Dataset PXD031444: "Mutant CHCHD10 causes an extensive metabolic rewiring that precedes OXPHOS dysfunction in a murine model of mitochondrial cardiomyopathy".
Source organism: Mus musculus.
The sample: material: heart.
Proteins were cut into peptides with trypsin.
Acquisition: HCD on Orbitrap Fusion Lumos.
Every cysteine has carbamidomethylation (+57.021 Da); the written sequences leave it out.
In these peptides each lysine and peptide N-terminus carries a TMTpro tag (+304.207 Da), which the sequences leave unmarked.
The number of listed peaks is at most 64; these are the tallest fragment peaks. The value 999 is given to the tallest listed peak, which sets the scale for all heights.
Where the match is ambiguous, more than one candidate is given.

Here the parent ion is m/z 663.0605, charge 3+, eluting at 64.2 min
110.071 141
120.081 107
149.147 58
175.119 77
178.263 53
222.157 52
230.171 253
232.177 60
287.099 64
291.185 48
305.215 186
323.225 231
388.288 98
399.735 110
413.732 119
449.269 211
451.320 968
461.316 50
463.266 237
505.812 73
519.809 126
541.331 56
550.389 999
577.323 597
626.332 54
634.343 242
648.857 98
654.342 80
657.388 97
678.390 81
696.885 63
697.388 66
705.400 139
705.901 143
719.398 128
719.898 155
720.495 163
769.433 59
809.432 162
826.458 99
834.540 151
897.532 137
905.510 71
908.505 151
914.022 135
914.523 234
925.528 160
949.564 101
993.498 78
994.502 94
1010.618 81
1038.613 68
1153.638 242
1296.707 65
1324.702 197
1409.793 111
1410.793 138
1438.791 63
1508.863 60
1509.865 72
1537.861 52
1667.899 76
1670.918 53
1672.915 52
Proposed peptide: RFSMVIDNGIVK (confidence 99%)
PTMs: only the fixed ones | Elemental formula: C77[13C]14H153N19[15N]4O23S | Calculated monoisotopic mass: 1986.1581 Da | Share of listed intensity explained: 64% | Bond coverage: 9 of 11 | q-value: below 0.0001 | From protein: Peroxiredoxin-5, mitochondrial (Prdx5, P99029) | Position in protein: 176-187 | Neutral mass: 1986.160 Da
Fragment ions: [(451.320, "y1"), (550.389, "y2"), (720.495, "y4"), (834.540, "y5"), (949.564, "y6"), (461.316, "b1"), (826.458, "b4"), (413.732, "b4 2+"), (925.528, "b5"), (463.266, "b5 2+"), (1038.613, "b6"), (519.809, "b6 2+"), (1153.638, "b7"), (577.323, "b7 2+"), (634.343, "b8 2+"), (1324.702, "b9"), (719.398, "b10 2+"), (678.390, "b3-NH3"), (809.432, "b4-NH3"), (908.505, "b5-NH3"), (654.342, "b9-NH3 2+"), (897.532, "a5"), (1010.618, "a6"), (1296.707, "a9"), (657.388, "p-NH3 3+"), (287.099, "DNG internal"), (120.081, "imm F"), (305.215, "tag ion"), (719.898, "b10 2+ M+1")]